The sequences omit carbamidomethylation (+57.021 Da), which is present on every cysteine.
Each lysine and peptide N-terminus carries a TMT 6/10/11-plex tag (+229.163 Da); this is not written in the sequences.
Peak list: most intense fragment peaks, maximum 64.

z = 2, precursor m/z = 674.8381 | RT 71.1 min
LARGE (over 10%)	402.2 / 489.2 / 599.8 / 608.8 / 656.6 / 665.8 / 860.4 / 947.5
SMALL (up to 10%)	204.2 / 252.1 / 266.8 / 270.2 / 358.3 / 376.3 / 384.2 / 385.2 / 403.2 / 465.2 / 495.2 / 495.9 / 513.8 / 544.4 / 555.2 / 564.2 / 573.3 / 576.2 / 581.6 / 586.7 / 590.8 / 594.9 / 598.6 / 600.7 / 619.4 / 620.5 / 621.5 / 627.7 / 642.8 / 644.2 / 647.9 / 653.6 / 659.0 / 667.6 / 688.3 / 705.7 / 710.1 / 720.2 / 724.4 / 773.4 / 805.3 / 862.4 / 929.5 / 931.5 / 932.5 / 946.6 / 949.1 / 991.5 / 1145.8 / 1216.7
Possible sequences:
1) QWQTSSPTAN (0.99)
Molecular formula: C55[13C]4H90N15[15N]O20
Mass error: -0.4 ppm
Explained intensity: 42%
Cleavages seen: 7 of 9
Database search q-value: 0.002
Protein: Fatty acyl-CoA synthetase A (PAPYR_5123, A0ABQ8UKW5)
Location: 38-47
Organism: Paratrimastix pyriformis
Neutral mass: 1347.662 Da
Peptide ends: one end was not made by the enzyme
Residues whose order the peaks leave open: Q3-T4, P7-T8
Interpreted peaks: 358.3: b1; 384.2: y4-H2O; 385.2: y4-NH3; 402.2: y4; 403.2: y4 isotope; 489.2: y5; 544.4: b2; 576.2: y6; 644.2: a3; 665.8: precursor-H2O++; 773.4: b4; 860.4: b5; 947.5: b6; 1145.8: b8; 1216.7: b9

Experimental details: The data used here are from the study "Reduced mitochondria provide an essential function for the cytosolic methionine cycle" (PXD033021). The sample was prepared from Paratrimastix pyriformis. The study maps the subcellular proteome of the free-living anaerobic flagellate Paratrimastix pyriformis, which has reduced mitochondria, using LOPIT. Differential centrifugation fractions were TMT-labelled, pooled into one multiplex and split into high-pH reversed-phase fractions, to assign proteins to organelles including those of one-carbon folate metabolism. Sample conditions: material: cells; tmt channels: differential centrifugation subcellular fractions (LOPIT). The digest was prepared with trypsin. Note that the data were acquired on Orbitrap Fusion with CID fragmentation. The fragment scans are low resolution (about ±0.5 m/z).